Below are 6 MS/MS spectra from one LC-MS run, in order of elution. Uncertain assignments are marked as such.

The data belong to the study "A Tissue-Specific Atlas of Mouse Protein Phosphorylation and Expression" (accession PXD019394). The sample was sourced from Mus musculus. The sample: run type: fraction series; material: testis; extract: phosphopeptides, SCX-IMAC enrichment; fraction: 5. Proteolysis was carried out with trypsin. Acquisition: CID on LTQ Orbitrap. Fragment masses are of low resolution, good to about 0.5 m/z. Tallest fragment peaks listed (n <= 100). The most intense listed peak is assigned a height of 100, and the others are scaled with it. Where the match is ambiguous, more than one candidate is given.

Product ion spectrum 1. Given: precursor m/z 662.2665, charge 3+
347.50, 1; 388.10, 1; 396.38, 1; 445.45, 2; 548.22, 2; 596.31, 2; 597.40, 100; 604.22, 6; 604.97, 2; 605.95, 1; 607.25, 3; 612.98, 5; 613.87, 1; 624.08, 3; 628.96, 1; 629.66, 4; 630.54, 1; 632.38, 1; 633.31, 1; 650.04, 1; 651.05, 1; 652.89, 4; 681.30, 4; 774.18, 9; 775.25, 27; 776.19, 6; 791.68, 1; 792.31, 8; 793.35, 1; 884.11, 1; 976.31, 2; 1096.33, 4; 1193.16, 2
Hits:
- QRS(ph)GDPAPPDS(ph)PSWEAK [moderate, 70%]
- QRS(ph)GDPAPPDSPS(ph)WEAK [very weak, 20%]
Protein: Splicing factor, arginine/serine-rich 19 (Scaf1, Q5U4C3)
Protein positions: 508-524
Taxon: Mus musculus
Explained peaks, taking the likeliest candidate:
548.22: y10-H3PO4++
597.40: y10++
607.25: b5-NH3
624.08: b5
629.66: p-H3PO4+++
681.30: y12++
774.18: b7-H2O
775.25: b7-NH3
776.19: b7-NH3 M+1
792.31: b7
793.35: b7 M+1
1096.33: y9
1193.16: y10

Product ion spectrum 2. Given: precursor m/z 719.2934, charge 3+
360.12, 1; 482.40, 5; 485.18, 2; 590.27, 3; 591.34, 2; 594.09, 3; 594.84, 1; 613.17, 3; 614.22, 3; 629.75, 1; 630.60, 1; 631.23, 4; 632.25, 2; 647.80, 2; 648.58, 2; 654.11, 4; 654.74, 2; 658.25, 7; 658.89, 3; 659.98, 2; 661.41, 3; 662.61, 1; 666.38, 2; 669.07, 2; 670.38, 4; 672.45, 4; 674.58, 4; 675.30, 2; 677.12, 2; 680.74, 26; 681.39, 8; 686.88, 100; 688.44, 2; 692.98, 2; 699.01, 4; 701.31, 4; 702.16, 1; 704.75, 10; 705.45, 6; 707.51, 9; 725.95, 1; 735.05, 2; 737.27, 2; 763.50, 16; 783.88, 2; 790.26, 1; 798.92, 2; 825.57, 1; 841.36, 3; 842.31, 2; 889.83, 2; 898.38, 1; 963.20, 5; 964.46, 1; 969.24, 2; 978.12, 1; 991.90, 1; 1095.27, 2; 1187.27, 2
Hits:
- HGS(ph)PTAPIGAGS(ph)PEFTEQGR [strong, 85%]
Theoretical neutral mass: 2154.8773 Da
Precursor mass error: -8.8 ppm
Protein: Pleckstrin homology domain-containing family A member 7 (Plekha7, Q3UIL6)
Protein positions: 531-550
Taxon: Mus musculus
Explained peaks:
482.40: y8++
590.27: y5
613.17: b6-H2O
631.23: b6
632.25: b6 M+1
658.25: y12++
661.41: b14-H3PO4++
686.88: p-H3PO4+++
701.31: b14-H2O++
737.27: y6
763.50: y14++
783.88: b15++
841.36: b8
842.31: b8 M+1
969.24: b10
1187.27: y10

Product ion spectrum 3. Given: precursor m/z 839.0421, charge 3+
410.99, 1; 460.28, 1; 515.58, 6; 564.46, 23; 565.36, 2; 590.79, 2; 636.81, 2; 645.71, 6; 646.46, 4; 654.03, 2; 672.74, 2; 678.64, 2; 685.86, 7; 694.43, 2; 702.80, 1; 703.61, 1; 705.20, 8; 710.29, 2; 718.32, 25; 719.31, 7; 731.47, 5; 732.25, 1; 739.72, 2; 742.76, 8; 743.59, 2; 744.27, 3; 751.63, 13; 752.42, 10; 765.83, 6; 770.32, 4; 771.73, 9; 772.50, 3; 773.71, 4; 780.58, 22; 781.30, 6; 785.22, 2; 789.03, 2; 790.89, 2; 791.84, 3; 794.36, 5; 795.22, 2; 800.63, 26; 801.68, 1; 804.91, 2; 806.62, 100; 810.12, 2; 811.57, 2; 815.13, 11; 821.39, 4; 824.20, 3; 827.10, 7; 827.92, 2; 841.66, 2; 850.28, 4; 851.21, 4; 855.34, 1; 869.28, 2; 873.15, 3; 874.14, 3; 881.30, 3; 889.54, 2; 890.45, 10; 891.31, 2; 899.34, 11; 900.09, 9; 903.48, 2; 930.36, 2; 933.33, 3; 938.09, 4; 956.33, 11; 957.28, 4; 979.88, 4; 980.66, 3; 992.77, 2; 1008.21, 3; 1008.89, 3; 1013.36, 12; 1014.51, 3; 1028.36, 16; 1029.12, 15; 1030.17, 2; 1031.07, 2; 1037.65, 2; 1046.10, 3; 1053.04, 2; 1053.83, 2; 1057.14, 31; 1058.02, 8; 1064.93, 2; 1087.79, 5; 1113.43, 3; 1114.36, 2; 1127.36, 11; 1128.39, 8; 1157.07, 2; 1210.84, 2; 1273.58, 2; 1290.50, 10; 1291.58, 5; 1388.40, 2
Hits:
- DSSLGPGRGEGPPT(ph)PPSQPPLS(ph)PK [strong, 90%]
Theoretical neutral mass: 2514.1193 Da
Precursor mass error: -5.9 ppm
Protein: Phosphatidylinositol 3,4,5-trisphosphate 5-phosphatase 1 (Inpp5d, Q9ES52)
Protein positions: 951-974
Taxon: Mus musculus
Explained peaks:
564.46: y10++
645.71: b14-H3PO4++
718.32: y6
719.31: y6 M+1
731.47: y14-H3PO4++
751.63: y13++
770.32: b8
780.58: y14++
791.84: b16++
800.63: y23+++
806.62: p-H3PO4+++
850.28: b18-H3PO4++
890.45: b18-H2O++
899.34: b18++ or b19-H3PO4++
933.33: y8
956.33: b10
957.28: b10 M+1
1013.36: b11
1014.51: b11 M+1
1028.36: y19++
1053.04: b21++
1057.14: y20++
1113.43: y21++
1127.36: y10 or b22-H2O++
1290.50: y11-H2O or b14-H3PO4
1388.40: b14

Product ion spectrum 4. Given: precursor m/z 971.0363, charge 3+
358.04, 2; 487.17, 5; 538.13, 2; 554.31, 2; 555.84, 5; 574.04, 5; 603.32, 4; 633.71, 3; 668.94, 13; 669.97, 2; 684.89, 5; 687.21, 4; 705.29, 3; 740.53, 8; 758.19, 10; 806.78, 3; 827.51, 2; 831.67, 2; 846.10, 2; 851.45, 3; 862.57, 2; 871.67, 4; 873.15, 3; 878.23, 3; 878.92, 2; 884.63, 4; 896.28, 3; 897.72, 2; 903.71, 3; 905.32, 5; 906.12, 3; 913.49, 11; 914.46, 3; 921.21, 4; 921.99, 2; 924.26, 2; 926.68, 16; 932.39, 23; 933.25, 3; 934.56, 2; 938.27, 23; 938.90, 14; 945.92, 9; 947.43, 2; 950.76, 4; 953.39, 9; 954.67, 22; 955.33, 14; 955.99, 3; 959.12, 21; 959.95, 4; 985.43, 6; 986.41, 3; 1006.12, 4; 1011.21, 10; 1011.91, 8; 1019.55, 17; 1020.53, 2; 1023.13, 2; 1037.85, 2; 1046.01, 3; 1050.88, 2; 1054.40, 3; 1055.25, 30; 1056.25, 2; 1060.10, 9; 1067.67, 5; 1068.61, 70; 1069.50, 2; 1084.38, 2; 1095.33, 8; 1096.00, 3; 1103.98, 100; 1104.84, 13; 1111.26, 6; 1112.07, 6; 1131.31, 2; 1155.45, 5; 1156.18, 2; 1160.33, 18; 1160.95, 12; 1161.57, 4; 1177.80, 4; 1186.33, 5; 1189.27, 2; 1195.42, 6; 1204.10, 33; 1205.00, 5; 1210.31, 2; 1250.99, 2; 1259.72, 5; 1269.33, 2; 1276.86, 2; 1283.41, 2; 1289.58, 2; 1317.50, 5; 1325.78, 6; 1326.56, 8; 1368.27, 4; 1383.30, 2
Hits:
- EMDESLANLS(ph)EDEYYS(ph)EEERNAK [weak, 60%]
- EMDESLANLS(ph)EDEYY(ph)SEEERNAK [very weak, 25%]
- EMDESLANLS(ph)EDEY(ph)YSEEERNAK [very weak, 5%]
Protein: Lysine-specific histone demethylase 1A (Kdm1a, Q6ZQ88)
Protein positions: 123-145
Taxon: Mus musculus
Explained peaks, taking the likeliest candidate:
487.17: b4-H2O
554.31: y9-H3PO4++
705.29: b6
758.19: b7-H2O or y12-H3PO4++
806.78: y12++
945.92: y14-H2O++
954.67: y14++
985.43: b9-H2O
1011.21: y15++
1055.25: y17-H3PO4++
1068.61: y16++
1103.98: y17++
1160.33: y18++
1204.10: y19++

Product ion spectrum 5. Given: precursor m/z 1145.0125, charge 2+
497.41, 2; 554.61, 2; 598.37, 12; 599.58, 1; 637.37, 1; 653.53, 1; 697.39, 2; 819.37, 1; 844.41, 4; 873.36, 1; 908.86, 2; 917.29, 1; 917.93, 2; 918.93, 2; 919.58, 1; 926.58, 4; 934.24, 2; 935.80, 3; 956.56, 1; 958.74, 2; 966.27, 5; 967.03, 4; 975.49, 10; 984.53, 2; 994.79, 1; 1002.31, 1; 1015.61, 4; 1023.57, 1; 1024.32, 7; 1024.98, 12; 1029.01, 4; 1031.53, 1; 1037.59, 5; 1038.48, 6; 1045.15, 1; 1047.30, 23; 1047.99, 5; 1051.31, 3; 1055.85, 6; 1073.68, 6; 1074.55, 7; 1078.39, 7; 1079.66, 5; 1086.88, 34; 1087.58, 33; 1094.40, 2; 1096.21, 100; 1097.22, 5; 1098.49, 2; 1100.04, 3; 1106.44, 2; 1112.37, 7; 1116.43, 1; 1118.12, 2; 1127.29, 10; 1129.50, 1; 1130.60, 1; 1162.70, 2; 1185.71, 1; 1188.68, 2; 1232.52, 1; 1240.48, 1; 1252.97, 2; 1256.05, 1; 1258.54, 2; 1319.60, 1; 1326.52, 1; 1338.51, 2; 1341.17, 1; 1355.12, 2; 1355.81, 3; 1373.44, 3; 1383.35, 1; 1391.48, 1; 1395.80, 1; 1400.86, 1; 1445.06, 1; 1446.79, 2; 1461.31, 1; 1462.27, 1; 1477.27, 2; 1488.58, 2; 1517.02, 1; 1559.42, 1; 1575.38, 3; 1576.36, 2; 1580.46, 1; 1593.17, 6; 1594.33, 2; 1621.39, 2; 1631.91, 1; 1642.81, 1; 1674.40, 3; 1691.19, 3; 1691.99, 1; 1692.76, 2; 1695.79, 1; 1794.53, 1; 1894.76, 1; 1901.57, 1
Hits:
- LQPLTS(ph)VDS(ph)DNDFVTPKPR [weak, 50%]
- LQPLT(ph)SVDS(ph)DNDFVTPKPR [weak, 45%]
Protein: Condensin complex subunit 1 (Ncapd2, Q8K2Z4)
Protein positions: 1315-1333
Taxon: Mus musculus
Explained peaks, taking the likeliest candidate:
497.41: y4
598.37: y5
697.39: y6
844.41: y7
975.49: y17-H3PO4++
1015.61: y17-H2O++
1073.68: y9
1079.66: y18-H2O++
1096.21: p-H3PO4++
1232.52: b11-H3PO4

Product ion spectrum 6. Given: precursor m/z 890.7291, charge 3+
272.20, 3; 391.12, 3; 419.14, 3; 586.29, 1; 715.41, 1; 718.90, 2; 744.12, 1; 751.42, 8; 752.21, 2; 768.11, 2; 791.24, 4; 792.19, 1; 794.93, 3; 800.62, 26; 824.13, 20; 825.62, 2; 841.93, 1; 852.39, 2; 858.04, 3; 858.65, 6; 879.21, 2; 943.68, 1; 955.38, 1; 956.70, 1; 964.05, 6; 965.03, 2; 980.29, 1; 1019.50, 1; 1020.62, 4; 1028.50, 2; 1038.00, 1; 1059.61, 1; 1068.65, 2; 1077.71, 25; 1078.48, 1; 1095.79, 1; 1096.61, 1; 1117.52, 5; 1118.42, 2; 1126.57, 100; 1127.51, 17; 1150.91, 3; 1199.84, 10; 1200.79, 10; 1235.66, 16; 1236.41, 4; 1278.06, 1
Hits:
- SLAFPDLS(ph)EGS(ph)STEDLFQSVKPR [very weak, 15%]
- SLAFPDLS(ph)EGSS(ph)TEDLFQSVKPR [very weak, 15%]
- SLAFPDLS(ph)EGSSTEDLFQS(ph)VKPR [very weak, 10%]
- SLAFPDLSEGS(ph)S(ph)TEDLFQSVKPR [very weak, 10%]
Explained peaks, taking the likeliest candidate:
419.14: b4
751.42: y19+++
791.24: b14++
800.62: y20+++
824.13: y21+++
964.05: y16++
1020.62: y17++
1077.71: y19-H3PO4++ or b19-H2O++
1117.52: y19-H2O++
1126.57: y19++
1235.66: y21++